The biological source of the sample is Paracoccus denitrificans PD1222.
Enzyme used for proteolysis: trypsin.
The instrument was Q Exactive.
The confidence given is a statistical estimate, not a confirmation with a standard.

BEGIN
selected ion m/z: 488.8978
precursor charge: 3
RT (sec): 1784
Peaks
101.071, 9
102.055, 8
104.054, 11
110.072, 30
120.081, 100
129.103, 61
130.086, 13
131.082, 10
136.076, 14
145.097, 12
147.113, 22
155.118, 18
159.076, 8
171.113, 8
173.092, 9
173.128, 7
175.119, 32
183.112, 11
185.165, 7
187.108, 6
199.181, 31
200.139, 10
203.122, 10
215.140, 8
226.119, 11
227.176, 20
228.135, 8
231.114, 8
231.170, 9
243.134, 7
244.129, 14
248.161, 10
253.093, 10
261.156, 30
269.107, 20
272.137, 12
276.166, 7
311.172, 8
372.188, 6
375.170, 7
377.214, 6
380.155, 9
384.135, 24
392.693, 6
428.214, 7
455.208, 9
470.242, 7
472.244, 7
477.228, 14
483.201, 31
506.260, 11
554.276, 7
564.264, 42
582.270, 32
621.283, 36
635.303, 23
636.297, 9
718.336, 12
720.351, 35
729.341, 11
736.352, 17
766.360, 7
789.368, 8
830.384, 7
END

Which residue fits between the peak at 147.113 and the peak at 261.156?
The gap is 114.043, which matches asparagine (N), residue mass 114.043.

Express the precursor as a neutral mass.
1463.672 Da [(m/z − 1.00728) × 3].

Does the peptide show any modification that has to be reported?
No, there is none to report.

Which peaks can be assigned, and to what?
m/z 147.113: y1 +K
m/z 261.156: y2 +N
m/z 131.082: y2 2+
m/z 477.228: y4 +SE
m/z 564.264: y5 +S
m/z 635.303: y6 +A
m/z 736.352: y7 +T
m/z 269.107: b2 +MH
m/z 384.135: b3 +D
m/z 483.201: b4 +V
m/z 582.270: b5 +V
m/z 729.341: b6 +F
m/z 830.384: b7 +T
m/z 129.103: y1-H2O
m/z 130.086: y1-NH3
m/z 244.129: y2-NH3
m/z 372.188: y3-H2O
m/z 718.336: y7-H2O
m/z 455.208: a4
m/z 554.276: a5
m/z 145.097: internal TA-CO
m/z 159.076: internal AS
m/z 173.092: internal TA
m/z 253.093: internal HD
m/z 102.055: imm. E
m/z 104.054: imm. M
m/z 110.072: imm. H
m/z 120.081: imm. F

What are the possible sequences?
{"MHDVVFTASSENK": 0.99}